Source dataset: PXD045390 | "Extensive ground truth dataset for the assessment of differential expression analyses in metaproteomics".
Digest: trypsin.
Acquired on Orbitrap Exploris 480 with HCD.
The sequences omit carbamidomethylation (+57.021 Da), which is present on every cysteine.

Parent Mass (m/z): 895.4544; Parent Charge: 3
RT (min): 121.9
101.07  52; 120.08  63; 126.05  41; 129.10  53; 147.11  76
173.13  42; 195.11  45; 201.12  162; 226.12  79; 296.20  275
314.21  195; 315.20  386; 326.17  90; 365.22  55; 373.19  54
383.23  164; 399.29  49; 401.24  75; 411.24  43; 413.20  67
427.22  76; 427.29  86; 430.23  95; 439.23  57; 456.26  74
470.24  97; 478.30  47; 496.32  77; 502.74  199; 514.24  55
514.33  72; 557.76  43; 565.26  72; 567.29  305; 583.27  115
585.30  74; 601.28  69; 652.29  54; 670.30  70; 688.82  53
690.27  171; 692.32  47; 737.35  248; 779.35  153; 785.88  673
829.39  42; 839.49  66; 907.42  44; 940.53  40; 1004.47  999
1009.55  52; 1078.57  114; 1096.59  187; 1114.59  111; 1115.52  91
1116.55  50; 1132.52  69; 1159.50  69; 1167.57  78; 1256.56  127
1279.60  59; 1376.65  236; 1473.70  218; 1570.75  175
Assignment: ISLLSPLDTSSPPPFQPQSFDDPAK
Confidence in the match: 99%
Modified residues: none; Formula: C122H186N28O40; Precursor mass error: +1.2 ppm; Explained intensity: 82%; Cleavages seen: 18 of 24; Measured neutral mass: 2683.341 Da; Residues whose order the peaks leave open: I1-S2, S5-D8, F20-D21, P23-A24
What each peak is:
ion	m/z
y9	1004.47
y14++	785.88
y3	315.20
int PPPFQ	567.29
b3-H2O	296.20
y13++	737.35
y12	1376.65
y13	1473.70
y9++	502.74
b3	314.21
b11-H2O	1096.59
y14	1570.75
int PQSFDD	690.27
b2	201.12
y7	779.35
b11	1114.59
int PPFQ	470.24
y4	430.23
int PLD	326.17
b4	427.29
int QP	226.12
b5-H2O	496.32
y1	147.11
int PLDT	427.22
int SLLS	401.24
int PLDTSS	601.28
y10	1132.52
y4-NH3	413.20
b8	839.49
imm. F	120.08
y11	1279.60
int PPPF	439.23
int PFQ	373.19
y1-H2O	129.10
y12++	688.82
imm. Q	101.07
b10-H2O	1009.55
a4	399.29
y6	692.32
int PP	195.11
y8	907.42
y10-H2O++	557.76
a2	173.13
y15++	829.39
b9	940.53